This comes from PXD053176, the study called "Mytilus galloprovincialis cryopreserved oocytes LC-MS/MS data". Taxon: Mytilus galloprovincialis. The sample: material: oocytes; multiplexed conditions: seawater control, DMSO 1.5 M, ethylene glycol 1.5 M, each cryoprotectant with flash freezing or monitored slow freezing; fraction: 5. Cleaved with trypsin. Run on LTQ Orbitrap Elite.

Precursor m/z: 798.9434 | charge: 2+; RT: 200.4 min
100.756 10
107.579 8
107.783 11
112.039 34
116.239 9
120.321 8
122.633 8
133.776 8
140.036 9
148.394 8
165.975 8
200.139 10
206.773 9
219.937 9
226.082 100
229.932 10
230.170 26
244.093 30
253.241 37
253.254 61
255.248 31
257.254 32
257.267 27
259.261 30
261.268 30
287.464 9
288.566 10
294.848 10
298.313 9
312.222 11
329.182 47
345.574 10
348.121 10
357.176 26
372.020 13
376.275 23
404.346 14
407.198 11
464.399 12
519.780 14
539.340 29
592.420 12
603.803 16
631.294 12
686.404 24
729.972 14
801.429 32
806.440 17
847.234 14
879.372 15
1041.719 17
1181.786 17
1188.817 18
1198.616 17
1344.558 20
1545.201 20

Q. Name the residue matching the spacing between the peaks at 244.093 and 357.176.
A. Gap 113.083: leucine or isoleucine (L/I), residue mass 113.084.

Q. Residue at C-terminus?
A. Lysine (K).

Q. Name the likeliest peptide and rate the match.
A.
- [+42.0106]-SNIIGGVIDFYK[+229.1629], 0.99

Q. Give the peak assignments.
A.
226.082  b2-H2O
230.170  cleaved tag
244.093  b2
329.182  a3
357.176  b3
376.275  y1
539.340  y2
686.404  y3
801.429  y4